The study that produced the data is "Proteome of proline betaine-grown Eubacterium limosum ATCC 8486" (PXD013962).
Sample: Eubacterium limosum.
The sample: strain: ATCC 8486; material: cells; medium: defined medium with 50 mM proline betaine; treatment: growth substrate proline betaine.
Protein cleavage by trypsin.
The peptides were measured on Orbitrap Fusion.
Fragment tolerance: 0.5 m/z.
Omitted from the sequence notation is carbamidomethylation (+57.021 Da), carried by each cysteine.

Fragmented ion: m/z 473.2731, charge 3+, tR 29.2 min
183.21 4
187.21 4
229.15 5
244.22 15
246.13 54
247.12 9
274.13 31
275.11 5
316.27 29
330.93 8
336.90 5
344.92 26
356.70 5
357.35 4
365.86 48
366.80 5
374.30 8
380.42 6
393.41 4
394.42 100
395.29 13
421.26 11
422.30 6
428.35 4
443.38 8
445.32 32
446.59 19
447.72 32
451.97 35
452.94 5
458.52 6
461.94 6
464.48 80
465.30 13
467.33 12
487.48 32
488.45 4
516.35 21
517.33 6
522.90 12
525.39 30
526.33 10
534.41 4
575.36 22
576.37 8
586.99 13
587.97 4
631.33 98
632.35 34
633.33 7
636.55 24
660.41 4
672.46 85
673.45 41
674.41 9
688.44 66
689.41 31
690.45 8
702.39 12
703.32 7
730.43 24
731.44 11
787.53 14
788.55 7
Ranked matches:
- KAIDFLVDAAQVK, 99%
Modifications: none
Calculated mass: 1416.7977 Da
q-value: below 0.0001
Taxon: Eubacterium limosum
Measured neutral mass: 1416.797 Da
What each peak is: 183.21 -> b2-NH3 | 229.15 -> y2-NH3 | 246.13 -> y2 | 316.27 -> y6++ | 344.92 -> b6++ | 365.86 -> y7++ | 374.30 -> y3 | 394.42 -> b7++ | 445.32 -> y4 | 451.97 -> b8++ | 467.33 -> prec-H2O+++ | 487.48 -> b9++ | 516.35 -> y5 | 517.33 -> y5 iso1 | 522.90 -> b10++ | 575.36 -> b5 | 576.37 -> b5 iso1 | 586.99 -> b11++ | 631.33 -> y6 | 632.35 -> y6 iso1 | 636.55 -> b12++ or y12-H2O++ | 688.44 -> b6 | 689.41 -> b6 iso1 | 730.43 -> y7 | 731.44 -> y7 iso1 | 787.53 -> b7 | 788.55 -> b7 iso1